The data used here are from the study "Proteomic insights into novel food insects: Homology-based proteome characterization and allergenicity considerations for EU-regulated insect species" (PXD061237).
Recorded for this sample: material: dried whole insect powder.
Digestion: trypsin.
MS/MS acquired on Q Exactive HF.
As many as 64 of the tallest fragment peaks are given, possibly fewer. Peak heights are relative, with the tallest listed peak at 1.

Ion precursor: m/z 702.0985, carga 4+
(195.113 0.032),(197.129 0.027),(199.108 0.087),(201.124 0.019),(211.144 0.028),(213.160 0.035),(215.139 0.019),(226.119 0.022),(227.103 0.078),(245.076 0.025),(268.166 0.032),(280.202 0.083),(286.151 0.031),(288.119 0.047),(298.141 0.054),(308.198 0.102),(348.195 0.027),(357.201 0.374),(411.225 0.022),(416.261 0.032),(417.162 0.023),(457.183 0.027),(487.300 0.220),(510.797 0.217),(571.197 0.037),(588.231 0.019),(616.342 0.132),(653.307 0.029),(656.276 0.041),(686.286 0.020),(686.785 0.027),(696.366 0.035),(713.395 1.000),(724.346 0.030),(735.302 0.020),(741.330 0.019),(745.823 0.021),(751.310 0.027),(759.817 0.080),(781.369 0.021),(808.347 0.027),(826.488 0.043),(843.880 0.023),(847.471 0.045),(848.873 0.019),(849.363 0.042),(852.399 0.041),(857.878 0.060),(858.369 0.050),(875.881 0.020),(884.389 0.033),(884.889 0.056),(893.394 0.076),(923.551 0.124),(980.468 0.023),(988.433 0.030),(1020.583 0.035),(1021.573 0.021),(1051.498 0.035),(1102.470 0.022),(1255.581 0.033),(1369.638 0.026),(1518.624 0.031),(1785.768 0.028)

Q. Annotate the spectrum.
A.
416.26  y_3 +IQR
487.30  y_4 +A
616.34  y_5 +E
713.40  y_6 +P
357.20  y_6^2
826.49  y_7 +I
1020.58  y_9 +PP
510.80  y_9^2
288.12  b_3 +TAD
417.16  b_4 +E
588.23  b_6 +NG
735.30  b_7 +F
686.29  b_13^2
1518.62  b_14 +F
759.82  b_14^2
808.35  b_15^2 +P
857.88  b_16^2 +V
1785.77  b_17 +A
893.39  b_17^2
286.15  y_2-17
696.37  y_6-17
348.20  y_6-18^2
571.20  b_6-17
751.31  b_14-17^2
848.87  b_16-18^2
849.36  b_16-17^2
884.39  b_17-18^2
884.89  b_17-17^2
195.11  internal-PP
197.13  internal-PV
199.11  internal-PE-28
211.14  internal-PI
227.10  internal-PE
245.08  internal-DE
268.17  internal-PVA
298.14  internal-PEA
308.20  internal-PPI
411.23  internal-IPEA
457.18  internal-GDHF
686.79  b_13^2 isotope

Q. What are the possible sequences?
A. TADENGFQAQGDHFPVAPPIPEAIQR
ID confidence: 99%
Competing matches: none in contention

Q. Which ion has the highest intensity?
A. The identity of the m/z 713.395 peak is y_6: the last 6 residues (PEAIQR), charge 1+.